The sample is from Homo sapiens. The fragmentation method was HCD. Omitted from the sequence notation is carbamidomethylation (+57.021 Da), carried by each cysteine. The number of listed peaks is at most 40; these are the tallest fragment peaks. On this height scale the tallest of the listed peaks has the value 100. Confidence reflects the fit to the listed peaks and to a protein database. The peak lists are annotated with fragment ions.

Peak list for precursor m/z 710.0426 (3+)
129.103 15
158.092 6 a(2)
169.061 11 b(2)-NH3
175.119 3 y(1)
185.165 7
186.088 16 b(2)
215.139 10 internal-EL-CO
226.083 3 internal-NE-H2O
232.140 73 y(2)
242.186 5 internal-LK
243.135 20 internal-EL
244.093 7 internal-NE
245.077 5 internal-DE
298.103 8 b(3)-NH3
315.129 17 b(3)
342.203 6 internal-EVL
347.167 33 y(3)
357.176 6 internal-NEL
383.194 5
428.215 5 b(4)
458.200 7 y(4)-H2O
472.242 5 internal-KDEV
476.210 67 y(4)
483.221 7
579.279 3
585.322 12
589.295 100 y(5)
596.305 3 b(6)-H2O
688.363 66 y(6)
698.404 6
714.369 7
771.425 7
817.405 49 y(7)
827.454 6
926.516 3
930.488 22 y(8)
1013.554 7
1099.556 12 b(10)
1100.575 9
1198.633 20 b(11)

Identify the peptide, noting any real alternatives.
ANELSVLKDEVLEVLEDGR 99%

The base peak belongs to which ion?
m/z 589.295 is identified as y(5), representing the last 5 residues (LEDGR), charge 1+.

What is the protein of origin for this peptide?
Epidermal growth factor receptor kinase substrate 8-like protein 2 (EPS8L2, Q9H6S3), residues 508 to 526.

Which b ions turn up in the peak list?
b2, b3, b4, b10 and b11.

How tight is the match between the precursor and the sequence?
m/z calculated: 710.0426. Resulting error: 0.0 ppm.